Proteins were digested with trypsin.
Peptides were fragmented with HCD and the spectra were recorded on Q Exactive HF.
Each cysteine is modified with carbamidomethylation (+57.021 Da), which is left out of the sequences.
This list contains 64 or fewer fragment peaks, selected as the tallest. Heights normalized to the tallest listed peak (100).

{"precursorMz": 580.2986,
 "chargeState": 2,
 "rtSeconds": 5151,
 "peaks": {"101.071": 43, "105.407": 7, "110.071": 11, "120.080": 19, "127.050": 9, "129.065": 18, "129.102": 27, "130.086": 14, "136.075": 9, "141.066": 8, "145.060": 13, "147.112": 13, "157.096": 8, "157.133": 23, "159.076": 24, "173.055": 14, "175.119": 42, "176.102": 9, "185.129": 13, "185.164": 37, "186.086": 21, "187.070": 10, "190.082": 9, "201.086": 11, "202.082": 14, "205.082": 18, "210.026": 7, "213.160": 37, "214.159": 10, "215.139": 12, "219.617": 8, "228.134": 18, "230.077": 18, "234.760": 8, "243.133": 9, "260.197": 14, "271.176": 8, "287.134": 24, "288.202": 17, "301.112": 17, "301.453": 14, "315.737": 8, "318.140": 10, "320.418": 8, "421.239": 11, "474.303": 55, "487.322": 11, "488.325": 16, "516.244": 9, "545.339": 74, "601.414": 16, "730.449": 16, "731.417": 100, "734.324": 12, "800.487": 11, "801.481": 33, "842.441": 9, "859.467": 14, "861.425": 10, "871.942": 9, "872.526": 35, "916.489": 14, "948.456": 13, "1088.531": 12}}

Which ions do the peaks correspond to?
175.119 -> y1 +R | 288.202 -> y2 +I | 474.303 -> y4 +SV | 859.467 -> y7 +NRD | 186.086 -> b2 +QG | 301.112 -> b3 +D | 271.176 -> y2-17 | 842.441 -> y7-17 | 421.239 -> y7-18^2+ | 101.071 -> a1

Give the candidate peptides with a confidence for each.
QGDNRDSVIR, probability 90%

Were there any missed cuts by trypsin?
The count is 1, after R5.

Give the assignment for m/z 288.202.
The identity of the m/z 288.202 peak is y2: the last 2 residues (IR), charge 1+.

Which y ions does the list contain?
y1, y2, y4 and y7.

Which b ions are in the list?
b2 and b3.